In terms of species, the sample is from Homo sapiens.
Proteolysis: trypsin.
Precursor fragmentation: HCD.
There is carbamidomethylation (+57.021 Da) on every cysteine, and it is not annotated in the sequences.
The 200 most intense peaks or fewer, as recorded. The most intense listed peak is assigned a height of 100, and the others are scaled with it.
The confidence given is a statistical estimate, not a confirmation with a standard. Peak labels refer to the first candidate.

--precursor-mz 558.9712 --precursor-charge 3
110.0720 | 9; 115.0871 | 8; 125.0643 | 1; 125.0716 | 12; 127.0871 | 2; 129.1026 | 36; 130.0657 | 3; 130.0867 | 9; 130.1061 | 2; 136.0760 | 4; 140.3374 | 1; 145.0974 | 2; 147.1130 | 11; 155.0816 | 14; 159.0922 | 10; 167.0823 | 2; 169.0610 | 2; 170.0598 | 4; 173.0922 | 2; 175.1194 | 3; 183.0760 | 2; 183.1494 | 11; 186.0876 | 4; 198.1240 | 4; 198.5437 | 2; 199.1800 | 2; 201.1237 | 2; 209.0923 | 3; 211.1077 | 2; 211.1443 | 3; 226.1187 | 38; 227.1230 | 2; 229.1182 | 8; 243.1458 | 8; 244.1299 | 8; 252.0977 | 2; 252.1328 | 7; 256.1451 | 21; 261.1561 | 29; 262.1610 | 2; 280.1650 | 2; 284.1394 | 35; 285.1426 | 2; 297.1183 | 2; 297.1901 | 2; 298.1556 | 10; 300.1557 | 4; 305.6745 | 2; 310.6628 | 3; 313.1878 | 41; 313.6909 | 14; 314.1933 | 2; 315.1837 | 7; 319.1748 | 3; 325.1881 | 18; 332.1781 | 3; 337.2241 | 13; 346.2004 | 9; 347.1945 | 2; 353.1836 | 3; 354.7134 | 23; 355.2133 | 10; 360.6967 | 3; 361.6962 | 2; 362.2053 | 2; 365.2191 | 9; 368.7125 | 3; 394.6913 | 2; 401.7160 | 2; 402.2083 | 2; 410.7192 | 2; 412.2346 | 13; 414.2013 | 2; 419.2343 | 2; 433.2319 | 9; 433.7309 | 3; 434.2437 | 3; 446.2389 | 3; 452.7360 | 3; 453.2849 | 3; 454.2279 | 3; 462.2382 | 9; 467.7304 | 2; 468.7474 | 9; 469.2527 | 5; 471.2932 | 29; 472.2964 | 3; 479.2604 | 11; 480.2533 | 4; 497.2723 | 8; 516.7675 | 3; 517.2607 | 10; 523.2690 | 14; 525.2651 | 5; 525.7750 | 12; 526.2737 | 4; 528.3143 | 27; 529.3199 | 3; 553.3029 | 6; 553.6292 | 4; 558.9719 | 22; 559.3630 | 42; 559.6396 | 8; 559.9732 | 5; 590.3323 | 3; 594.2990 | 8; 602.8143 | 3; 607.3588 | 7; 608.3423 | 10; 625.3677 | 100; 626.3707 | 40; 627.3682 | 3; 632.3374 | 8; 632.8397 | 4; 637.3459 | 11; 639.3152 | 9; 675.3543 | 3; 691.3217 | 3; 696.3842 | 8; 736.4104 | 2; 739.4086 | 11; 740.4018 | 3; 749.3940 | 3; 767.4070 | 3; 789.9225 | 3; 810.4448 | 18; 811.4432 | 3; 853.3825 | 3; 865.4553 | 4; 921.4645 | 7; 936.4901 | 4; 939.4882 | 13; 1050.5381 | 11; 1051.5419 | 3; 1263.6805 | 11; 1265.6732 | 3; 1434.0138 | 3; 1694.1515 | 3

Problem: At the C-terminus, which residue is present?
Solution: K, that is, lysine.

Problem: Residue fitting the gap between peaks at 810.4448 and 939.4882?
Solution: A difference of 129.0434 is observed; it matches glutamate (E), residue mass 129.0426.

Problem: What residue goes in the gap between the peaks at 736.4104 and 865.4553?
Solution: A residue mass of 129.0426, that of glutamate (E), matches the observed gap of 129.0449.

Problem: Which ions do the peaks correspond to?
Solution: 147.1130 [y1]; 261.1561 [y2]; 471.2932 [y4]; 528.3143 [y5]; 625.3677 [y6]; 313.1878 [y6²⁺]; 739.4086 [y7]; 810.4448 [y8]; 939.4882 [y9]; 1263.6805 [y12]; 632.3374 [y12²⁺]; 696.3842 [y13²⁺]; 284.1394 [b2]; 412.2346 [b3]; 637.3459 [b5]; 319.1748 [b5²⁺]; 736.4104 [b6]; 368.7125 [b6²⁺]; 865.4553 [b7]; 433.2319 [b7²⁺]; 936.4901 [b8]; 468.7474 [b8²⁺]; 1050.5381 [b9]; 525.7750 [b9²⁺]; 602.8143 [b11²⁺]; 129.1026 [y1-H2O]; 130.0867 [y1-NH3]; 243.1458 [y2-H2O]; 244.1299 [y2-NH3]; 453.2849 [y4-H2O]; 608.3423 [y6-NH3]; 310.6628 [b5-NH3²⁺]; 516.7675 [b9-H2O²⁺]; 517.2607 [b9-NH3²⁺]; 594.2990 [b11-NH3²⁺]; 256.1451 [a2]; 558.9719 [precursor³⁺]; 127.0871 [internal-PG-CO]; 155.0816 [internal-PG]; 183.1494 [internal-PL-CO]; 186.0876 [internal-AN]; 198.1240 [internal-PQ-CO]; 201.1237 [internal-VE-CO]; 211.1077 [internal-VE-H2O]; 211.1443 [internal-PL]; 226.1187 [internal-PQ]; 229.1182 [internal-VE]; 252.1328 [internal-PGP]; 300.1557 [internal-VEA]; 315.1837 [internal-WK]; 325.1881 [internal-PQV]; 365.2191 [internal-PGPL]; 414.2013 [internal-VEAN]; 454.2279 [internal-PQVE]; 479.2604 [internal-PGPLN]; 525.2651 [internal-PQVEA]; 159.0922 [immonium W]; 130.1061 [y1-H2O M+1]; 227.1230 [internal-PQ M+1]; 262.1610 [y2 M+1]; 285.1426 [b2 M+1]; 313.6909 [y6²⁺ M+1]; 314.1933 [y6²⁺ M+2]; 433.7309 [b7²⁺ M+1]; 469.2527 [b8²⁺ M+1]; 472.2964 [y4 M+1]; 526.2737 [b9²⁺ M+1]; 529.3199 [y5 M+1]; 626.3707 [y6 M+1]; 627.3682 [y6 M+2]; 632.8397 [y12²⁺ M+1]; 811.4432 [y8 M+1]; 1051.5419 [b9 M+1]

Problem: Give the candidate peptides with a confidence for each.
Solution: PWKPQVEANPGPLNK (prob. 0.99)